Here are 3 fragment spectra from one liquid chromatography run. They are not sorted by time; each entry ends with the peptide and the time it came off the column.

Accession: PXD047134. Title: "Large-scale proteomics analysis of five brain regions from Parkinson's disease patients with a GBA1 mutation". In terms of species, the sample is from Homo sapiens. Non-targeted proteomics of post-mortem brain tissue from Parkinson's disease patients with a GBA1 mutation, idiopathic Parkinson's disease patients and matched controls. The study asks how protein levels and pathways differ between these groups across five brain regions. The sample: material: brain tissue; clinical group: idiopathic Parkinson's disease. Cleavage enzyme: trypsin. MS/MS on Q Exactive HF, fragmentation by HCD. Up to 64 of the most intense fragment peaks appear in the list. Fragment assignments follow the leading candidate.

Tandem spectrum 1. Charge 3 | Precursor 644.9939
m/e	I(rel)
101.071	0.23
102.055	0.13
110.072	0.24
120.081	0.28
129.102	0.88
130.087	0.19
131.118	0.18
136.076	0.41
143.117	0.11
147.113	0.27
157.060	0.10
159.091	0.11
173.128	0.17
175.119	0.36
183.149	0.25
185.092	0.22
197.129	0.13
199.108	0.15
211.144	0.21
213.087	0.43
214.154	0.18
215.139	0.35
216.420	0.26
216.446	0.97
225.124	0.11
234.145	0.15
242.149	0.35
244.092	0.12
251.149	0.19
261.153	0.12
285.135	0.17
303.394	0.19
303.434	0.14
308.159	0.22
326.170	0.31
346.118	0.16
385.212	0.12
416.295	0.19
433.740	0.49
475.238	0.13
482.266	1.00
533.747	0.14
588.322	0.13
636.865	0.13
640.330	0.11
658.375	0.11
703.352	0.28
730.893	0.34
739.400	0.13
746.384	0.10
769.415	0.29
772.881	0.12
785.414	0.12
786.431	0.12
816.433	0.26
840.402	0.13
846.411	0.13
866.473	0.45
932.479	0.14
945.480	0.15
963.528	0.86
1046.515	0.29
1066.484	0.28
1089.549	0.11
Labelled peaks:
y1: 147.11
y2: 261.15
y7: 840.40
y9: 1066.48
y9^2: 533.75
y13^2: 772.88
y14^2: 846.41
b2: 242.15
b5: 640.33
b6: 739.40
y1-18: 129.10
y1-17: 130.09
b2-17: 225.12
b13-18^2: 746.38
a2: 214.15
Q immonium: 101.07
E immonium: 102.06
H immonium: 110.07
F immonium: 120.08
Y immonium: 136.08
Proposed sequence: LQFHNVKPECLEAYNK [99%]
Eluted at 92.7 min

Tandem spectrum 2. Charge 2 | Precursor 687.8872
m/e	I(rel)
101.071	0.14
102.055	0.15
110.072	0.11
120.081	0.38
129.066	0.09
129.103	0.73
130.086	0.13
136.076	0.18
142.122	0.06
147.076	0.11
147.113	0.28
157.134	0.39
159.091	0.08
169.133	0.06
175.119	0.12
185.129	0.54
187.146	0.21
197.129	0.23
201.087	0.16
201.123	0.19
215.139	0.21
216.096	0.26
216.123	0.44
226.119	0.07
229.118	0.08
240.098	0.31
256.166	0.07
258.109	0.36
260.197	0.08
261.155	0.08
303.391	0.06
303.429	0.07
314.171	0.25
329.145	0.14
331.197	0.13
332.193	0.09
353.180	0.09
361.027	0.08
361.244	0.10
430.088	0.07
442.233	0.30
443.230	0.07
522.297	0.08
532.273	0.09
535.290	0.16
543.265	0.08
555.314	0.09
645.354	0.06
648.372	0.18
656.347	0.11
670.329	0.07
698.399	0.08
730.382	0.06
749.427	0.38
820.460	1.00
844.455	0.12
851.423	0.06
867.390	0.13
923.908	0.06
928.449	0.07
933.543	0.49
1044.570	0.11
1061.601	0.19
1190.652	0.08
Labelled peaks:
y1: 147.11
y2: 260.20
y3: 361.24
y5: 535.29
y6: 648.37
y7: 749.43
y8: 820.46
y9: 933.54
y10: 1061.60
y11: 1190.65
b2: 185.13
b3: 314.17
b4: 442.23
b5: 555.31
y1-18: 129.10
y1-17: 130.09
y10-17: 1044.57
y10-18^2: 522.30
a2: 157.13
int TL-28: 187.15
int TL-18: 197.13
int AE: 201.09
int TL: 215.14
int EQ-18: 240.10
int EQ: 258.11
int AEQ: 329.15
Q immonium: 101.07
E immonium: 102.06
Proposed sequence: LAEQIATLCATLK [99%]
Eluted at 149.1 min

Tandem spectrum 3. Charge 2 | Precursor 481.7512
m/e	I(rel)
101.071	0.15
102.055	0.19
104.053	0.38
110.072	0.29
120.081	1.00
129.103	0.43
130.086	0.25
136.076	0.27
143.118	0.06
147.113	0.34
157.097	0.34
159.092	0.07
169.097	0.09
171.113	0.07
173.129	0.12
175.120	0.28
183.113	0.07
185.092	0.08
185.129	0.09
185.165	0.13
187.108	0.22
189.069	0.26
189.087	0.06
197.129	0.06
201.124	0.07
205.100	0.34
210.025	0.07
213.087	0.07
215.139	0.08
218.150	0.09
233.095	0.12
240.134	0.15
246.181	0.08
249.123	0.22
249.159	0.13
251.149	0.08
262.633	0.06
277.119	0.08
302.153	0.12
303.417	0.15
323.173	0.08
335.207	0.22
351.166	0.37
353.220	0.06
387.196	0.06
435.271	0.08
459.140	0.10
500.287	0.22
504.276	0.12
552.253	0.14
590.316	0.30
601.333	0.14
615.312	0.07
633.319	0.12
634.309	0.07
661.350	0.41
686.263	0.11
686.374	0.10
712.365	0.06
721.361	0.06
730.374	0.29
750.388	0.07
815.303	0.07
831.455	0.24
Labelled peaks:
y1: 147.11
y2: 218.15
y6: 590.32
y7: 661.35
y9: 831.46
b2: 189.07
b3: 302.15
y1-18: 129.10
y1-17: 130.09
y2-17: 201.12
M immonium: 104.05
Proposed sequence: MGIAGTDVAK [99%]
Eluted at 58.3 min